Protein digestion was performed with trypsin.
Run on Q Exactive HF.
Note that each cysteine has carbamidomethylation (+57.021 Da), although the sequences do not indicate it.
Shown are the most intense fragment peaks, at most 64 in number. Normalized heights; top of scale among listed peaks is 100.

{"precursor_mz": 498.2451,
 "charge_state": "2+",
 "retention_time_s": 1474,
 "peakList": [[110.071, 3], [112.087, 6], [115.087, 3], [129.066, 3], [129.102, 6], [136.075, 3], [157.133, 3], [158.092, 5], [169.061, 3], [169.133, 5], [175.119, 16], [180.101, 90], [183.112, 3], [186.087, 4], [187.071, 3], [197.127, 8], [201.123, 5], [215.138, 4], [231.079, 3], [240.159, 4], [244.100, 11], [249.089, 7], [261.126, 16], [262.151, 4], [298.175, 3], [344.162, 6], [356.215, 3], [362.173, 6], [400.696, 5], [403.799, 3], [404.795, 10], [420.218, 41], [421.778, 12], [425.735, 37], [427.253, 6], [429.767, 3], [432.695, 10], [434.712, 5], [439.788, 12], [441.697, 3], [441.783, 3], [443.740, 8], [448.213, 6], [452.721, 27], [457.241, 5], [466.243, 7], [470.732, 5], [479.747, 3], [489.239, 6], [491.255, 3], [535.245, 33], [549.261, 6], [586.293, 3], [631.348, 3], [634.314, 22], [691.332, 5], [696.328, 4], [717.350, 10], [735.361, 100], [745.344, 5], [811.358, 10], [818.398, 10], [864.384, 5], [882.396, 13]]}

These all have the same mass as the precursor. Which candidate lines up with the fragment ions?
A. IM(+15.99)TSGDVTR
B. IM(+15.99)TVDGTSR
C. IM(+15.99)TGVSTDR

B

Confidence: 99%
Assignments:
m/z 112.087: R-NH3 immonium
m/z 158.092: y(1)-NH3
m/z 175.119: y(1)
m/z 183.112: int TV-H2O
m/z 197.127: b(2)-CH4SO
m/z 201.123: int TV
m/z 231.079: int M(+15.99)T-H2O
m/z 249.089: int M(+15.99)T
m/z 261.126: b(2)
m/z 262.151: y(2)
m/z 298.175: b(3)-CH4SO
m/z 344.162: b(3)-H2O
m/z 362.173: b(3)
m/z 420.218: y(4)
m/z 432.695: y(8)-H2O++
m/z 441.697: y(8)++
m/z 466.243: precursor-CH4SO++
m/z 489.239: precursor-H2O++
m/z 535.245: y(5)
m/z 634.314: y(6)
m/z 717.350: y(7)-H2O
m/z 735.361: y(7)
m/z 818.398: y(8)-CH4SO
m/z 864.384: y(8)-H2O
m/z 882.396: y(8)